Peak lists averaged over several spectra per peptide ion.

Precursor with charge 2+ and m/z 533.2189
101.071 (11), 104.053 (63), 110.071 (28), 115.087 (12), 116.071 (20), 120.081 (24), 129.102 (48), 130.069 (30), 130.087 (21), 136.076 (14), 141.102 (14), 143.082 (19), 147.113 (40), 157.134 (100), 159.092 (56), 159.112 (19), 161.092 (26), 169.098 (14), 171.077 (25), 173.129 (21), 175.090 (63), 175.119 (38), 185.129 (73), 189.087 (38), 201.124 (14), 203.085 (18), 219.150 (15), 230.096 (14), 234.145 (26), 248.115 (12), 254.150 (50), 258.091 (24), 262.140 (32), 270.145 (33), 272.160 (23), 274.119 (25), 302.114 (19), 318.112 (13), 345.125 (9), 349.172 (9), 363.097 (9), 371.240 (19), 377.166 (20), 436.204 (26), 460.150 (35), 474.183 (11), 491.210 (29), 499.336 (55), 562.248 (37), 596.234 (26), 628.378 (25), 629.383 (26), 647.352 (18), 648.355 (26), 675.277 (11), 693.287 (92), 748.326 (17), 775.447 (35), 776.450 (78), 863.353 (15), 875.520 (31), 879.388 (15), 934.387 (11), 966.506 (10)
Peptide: MADWANDDK (confidence 0.99)
Mods: none; Molecular formula: C44H64N12O17S; Bonds covered: 8 of 8; Source protein: Ketol-acid reductoisomerase (NADP(+)) (ilvC, P05793); Protein's organism: Escherichia coli; Order not shown by the fragments: none
Fragment matches:
m/z 147.113: y(1)
m/z 262.140: y(2)
m/z 377.166: y(3)
m/z 491.210: y(4)
m/z 562.248: y(5)
m/z 748.326: y(6)
m/z 863.353: y(7)
m/z 934.387: y(8)
m/z 203.085: b(2)
m/z 318.112: b(3)
m/z 129.102: y(1)-H2O
m/z 130.087: y(1)-NH3
m/z 474.183: y(4)-NH3
m/z 175.090: a(2)
m/z 104.053: M immonium
m/z 159.092: W immonium

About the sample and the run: Sample source (organism): Escherichia coli. Fragmentation mode: HCD.